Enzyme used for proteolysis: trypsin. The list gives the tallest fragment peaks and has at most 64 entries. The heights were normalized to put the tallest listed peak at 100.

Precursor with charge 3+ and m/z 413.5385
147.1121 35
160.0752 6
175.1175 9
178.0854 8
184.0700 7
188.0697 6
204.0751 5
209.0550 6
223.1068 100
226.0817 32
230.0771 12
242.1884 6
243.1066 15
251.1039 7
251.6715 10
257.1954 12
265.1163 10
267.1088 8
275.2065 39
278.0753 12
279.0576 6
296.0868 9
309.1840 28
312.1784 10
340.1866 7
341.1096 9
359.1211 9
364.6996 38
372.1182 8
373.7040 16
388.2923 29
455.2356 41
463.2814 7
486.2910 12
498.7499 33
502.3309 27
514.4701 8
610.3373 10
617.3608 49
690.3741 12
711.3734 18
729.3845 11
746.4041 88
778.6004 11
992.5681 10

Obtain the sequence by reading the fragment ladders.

The precursor at m/z 413.5385, charge 3+, has a neutral mass of 1237.594 Da.

y ions read from the C-terminal end; the starting point is water plus a proton (19.018):
y1 147.1121: +128.0943 = K
y2 275.2065: +128.0944 = K
y3 388.2923: +113.0858 = L/I
y4 502.3309: +114.0386 = N
y5 617.3608: +115.0299 = D
y6 746.4041: +129.0433 = E
Delta (MH+ - last y): 492.20 = a gap that this step does not resolve

What the steps support is [492.20]EDNLKK; they leave the rest open. L stands for leucine or isoleucine, which have the same mass.

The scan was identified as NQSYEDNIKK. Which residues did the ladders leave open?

492.20 = NQSY (calculated 492.197)
The peptide's calculated mass is 1237.594 Da.

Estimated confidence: firm
Labelled peaks: [(147.1121, "y1 +K"), (275.2065, "y2 +K"), (388.2923, "y3 +I"), (502.3309, "y4 +N"), (251.6715, "y4 2+"), (617.3608, "y5 +D"), (309.1840, "y5 2+"), (746.4041, "y6 +E"), (373.7040, "y6 2+"), (455.2356, "y7 2+ +Y"), (498.7499, "y8 2+ +S"), (243.1066, "b2 +NQ"), (257.1954, "y2-H2O"), (729.3845, "y6-NH3"), (364.6996, "y6-H2O 2+"), (226.0817, "b2-NH3"), (223.1068, "internal SY-CO"), (230.0771, "internal DN"), (251.1039, "internal SY"), (341.1096, "internal EDN-H2O"), (359.1211, "internal EDN")]